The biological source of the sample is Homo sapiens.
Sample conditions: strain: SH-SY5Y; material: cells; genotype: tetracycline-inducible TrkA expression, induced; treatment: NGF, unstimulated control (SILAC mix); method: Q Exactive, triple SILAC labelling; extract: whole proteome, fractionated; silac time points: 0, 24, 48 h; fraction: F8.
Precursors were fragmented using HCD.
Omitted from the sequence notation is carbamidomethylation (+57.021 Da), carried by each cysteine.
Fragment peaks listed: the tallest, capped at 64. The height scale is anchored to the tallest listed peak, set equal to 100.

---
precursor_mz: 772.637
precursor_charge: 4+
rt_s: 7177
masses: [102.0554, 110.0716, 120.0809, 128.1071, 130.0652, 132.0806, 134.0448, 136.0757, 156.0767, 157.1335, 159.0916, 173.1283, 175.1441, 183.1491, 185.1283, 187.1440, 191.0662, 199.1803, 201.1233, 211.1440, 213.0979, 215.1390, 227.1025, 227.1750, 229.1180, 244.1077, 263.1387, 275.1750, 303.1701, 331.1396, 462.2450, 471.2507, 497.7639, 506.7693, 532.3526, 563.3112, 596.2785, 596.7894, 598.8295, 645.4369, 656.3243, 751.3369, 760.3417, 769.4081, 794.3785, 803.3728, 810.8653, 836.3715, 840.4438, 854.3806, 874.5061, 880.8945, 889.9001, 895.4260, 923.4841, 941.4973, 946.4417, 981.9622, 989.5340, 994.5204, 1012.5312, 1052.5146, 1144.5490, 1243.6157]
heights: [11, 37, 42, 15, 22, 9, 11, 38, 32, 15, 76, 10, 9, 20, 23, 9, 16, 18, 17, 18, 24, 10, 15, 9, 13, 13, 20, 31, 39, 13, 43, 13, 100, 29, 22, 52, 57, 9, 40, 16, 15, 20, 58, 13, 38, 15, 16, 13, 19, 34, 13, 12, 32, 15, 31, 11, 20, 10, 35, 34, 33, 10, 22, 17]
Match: PITQSELATALALASTPESSSHTPTPGTQGH
Est. probability: 99%
Mods: none; Elemental formula: C131H211N37O49; Cleavages seen: 17 of 30; Protein: Ubiquitin-like protein 7 (UBL7, Q96S82); Location: 266-296; Species: Homo sapiens
Peak annotations:
102.0554: E immonium
110.0716: H immonium
156.0767: y1
183.1491: a2
211.1440: b2
213.0979: y2
596.2785: y6
656.3243: b6
751.3369: y15-H2O++
760.3417: y15++
769.4081: b7
794.3785: y8
810.8653: y16++
840.4438: b8
854.3806: y17++
880.8945: y18-H2O++
889.9001: y18++
895.4260: y9
923.4841: b9-H2O
941.4973: b9
946.4417: y19++
981.9622: y20++
994.5204: b10-H2O
1012.5312: b10